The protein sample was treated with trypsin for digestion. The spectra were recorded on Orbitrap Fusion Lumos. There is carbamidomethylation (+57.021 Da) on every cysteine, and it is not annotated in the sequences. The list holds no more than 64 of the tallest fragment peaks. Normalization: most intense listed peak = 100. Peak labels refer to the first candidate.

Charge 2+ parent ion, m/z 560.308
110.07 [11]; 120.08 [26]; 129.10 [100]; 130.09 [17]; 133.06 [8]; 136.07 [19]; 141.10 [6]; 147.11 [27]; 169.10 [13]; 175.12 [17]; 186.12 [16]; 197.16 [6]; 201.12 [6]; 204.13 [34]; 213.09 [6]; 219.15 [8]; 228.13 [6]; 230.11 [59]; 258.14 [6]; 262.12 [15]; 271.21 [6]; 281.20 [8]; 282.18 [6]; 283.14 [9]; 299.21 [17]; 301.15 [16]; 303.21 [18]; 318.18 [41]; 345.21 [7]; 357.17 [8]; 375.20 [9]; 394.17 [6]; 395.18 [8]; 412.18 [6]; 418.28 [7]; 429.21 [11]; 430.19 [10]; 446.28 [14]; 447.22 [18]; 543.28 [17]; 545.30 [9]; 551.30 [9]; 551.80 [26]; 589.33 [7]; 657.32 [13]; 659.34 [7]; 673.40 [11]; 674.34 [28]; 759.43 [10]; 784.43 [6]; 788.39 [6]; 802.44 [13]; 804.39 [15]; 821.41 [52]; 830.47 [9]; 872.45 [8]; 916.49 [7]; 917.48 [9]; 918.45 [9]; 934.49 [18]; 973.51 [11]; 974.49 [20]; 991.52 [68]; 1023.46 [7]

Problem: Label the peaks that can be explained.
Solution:
mz,ion
147.11,y1
204.13,y2
318.18,y3
447.22,y4
674.34,y6
821.41,y7
934.49,y8
991.52,y9
186.12,b2
299.21,b3
446.28,b4
673.40,b6
802.44,b7
916.49,b8
973.51,b9
129.10,y1-H2O
130.09,y1-NH3
301.15,y3-NH3
429.21,y4-H2O
430.19,y4-NH3
657.32,y6-NH3
804.39,y7-NH3
974.49,y9-NH3
169.10,b2-NH3
281.20,b3-H2O
282.18,b3-NH3
543.28,b5-NH3
784.43,b7-H2O
271.21,a3
418.28,a4
551.30,precursor-H2O²⁺
551.80,precursor-NH3²⁺
228.13,internal-NL
262.12,internal-FN
357.17,internal-NLE
375.20,internal-IFN
120.08,imm(F)

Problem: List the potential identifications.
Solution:
1. KGIFNLENGK, probability 0.99

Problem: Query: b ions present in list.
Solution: b2, b3, b4, b6, b7, b8 and b9.

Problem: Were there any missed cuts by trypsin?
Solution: Yes; the enzyme missed 1, after K1.